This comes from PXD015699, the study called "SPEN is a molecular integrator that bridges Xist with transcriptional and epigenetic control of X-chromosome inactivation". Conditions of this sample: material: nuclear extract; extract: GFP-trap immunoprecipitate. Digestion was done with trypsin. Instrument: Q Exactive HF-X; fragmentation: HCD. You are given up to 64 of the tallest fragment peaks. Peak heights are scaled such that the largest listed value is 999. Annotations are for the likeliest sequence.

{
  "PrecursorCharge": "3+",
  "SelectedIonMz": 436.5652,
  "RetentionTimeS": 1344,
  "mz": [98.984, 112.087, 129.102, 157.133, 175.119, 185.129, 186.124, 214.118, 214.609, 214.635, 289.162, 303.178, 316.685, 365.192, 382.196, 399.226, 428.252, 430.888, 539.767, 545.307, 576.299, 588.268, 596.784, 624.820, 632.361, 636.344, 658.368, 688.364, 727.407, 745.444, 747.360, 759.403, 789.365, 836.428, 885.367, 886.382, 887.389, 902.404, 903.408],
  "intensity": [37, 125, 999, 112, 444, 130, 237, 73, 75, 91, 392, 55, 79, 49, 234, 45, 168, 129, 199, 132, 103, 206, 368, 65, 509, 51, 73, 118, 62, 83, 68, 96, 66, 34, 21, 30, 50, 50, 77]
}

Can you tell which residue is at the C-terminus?
R, arginine.

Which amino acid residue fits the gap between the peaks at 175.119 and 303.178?
Gap: 128.059 | Match: glutamine (Q) | Residue mass: 128.059

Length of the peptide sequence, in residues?
Residues: 10.

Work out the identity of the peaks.
175.119 y1+ | 303.178 y2+ | 545.307 y4+ | 747.360 y6+ | 576.299 y9++ | 382.196 b6++ | 430.888 precursor-NH3+++ | 112.087 imm. R-NH3

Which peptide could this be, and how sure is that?
RFTRSDELQR - 0.99

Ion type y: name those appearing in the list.
y1, y2, y4, y6 and y9.

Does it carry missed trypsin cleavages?
Cleavage was missed after R1 and R4, for a total of 2.

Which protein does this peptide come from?
Transcription factor Sp3 (Sp3, O70494), residues 663 to 672 (other genes whose proteins hold it: 6).

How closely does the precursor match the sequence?
The error is -0.3 ppm, given a calculated m/z of 436.5653.